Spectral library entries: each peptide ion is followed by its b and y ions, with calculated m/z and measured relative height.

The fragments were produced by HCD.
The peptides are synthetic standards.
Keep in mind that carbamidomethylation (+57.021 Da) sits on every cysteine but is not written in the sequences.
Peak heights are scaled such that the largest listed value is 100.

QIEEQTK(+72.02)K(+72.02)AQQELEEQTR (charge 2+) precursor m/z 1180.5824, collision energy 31
(175.119, 19.74) = y1,
(242.150, 15.49) = b2,
(276.167, 35.84) = y2,
(371.193, 17.93) = b3,
(404.225, 20.64) = y3,
(500.235, 15.04) = b4,
(533.268, 40.28) = y4,
(628.294, 12.20) = b5,
(662.310, 44.68) = y5,
(716.357, 0.90) = y11^2,
(728.868, 6.11) = b11^2,
(729.341, 10.46) = b6,
(775.394, 34.79) = y6,
(816.415, 9.59) = y12^2,
(904.437, 45.29) = y7,
(929.457, 15.48) = b7,
(1032.496, 52.15) = y8,
(1060.011, 0.99) = y16^2,
(1129.573, 11.15) = b8,
(1160.554, 50.49) = y9,
(1200.611, 9.89) = b9,
(1231.591, 100.00) = y10,
(1431.707, 47.39) = y11,
(1456.728, 3.67) = b11,
(1585.770, 1.17) = b12,
(1631.823, 23.47) = y12,
(1698.854, 1.84) = b13,
(1732.871, 15.54) = y13,
(1827.897, 1.26) = b14,
(1860.930, 5.79) = y14,
(1989.972, 8.72) = y15

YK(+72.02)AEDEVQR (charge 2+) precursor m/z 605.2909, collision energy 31
(175.119, 14.64) = y1,
(303.178, 4.24) = y2,
(340.150, 0.26) = b5^2,
(364.187, 24.29) = b2,
(388.183, 1.43) = y6^2,
(402.246, 5.81) = y3,
(435.224, 7.92) = b3,
(523.759, 5.74) = y8^2,
(531.289, 11.29) = y4,
(564.266, 0.96) = b4,
(646.315, 11.71) = y5,
(679.293, 0.36) = b5,
(775.358, 22.28) = y6,
(808.336, 0.16) = b6,
(846.395, 100.00) = y7,
(907.404, 0.06) = b7,
(1046.511, 9.01) = y8

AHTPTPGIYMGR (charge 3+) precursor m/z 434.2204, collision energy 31
(175.119, 25.76) = y1,
(182.094, 1.97) = y3^2,
(204.106, 0.61) = b4^2,
(209.103, 23.56) = b2,
(232.140, 28.10) = y2,
(254.629, 1.05) = b5^2,
(263.626, 12.02) = y4^2,
(303.156, 3.67) = b6^2,
(310.151, 33.89) = b3,
(331.666, 4.16) = b7^2,
(348.679, 1.66) = y6^2,
(363.181, 56.15) = y3,
(388.208, 2.10) = b8^2,
(397.205, 11.13) = y7^2,
(407.204, 3.48) = b4,
(469.740, 0.82) = b9^2,
(496.255, 0.84) = y9^2,
(508.251, 20.17) = b5,
(526.244, 100.00) = y4,
(639.328, 13.75) = y5,
(662.326, 27.08) = b7,
(696.350, 32.08) = y6,
(775.410, 9.09) = b8,
(793.403, 8.33) = y7,
(894.450, 1.07) = y8,
(938.473, 1.34) = b9,
(991.503, 0.19) = y9

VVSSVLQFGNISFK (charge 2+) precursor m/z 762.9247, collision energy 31
(147.113, 39.99) = y1,
(199.144, 99.95) = b2,
(286.176, 28.05) = b3,
(294.181, 20.40) = y2,
(373.208, 17.99) = b4,
(381.213, 35.60) = y3,
(472.277, 5.48) = b5,
(494.297, 6.27) = y4,
(585.361, 5.45) = b6,
(608.340, 6.62) = y5,
(620.340, 4.40) = y11^2,
(665.362, 47.24) = y6,
(713.419, 3.04) = b7,
(812.430, 48.39) = y7,
(940.489, 42.07) = y8,
(1053.573, 100.00) = y9,
(1144.636, 2.87) = b11,
(1239.673, 10.55) = y11,
(1326.705, 63.87) = y12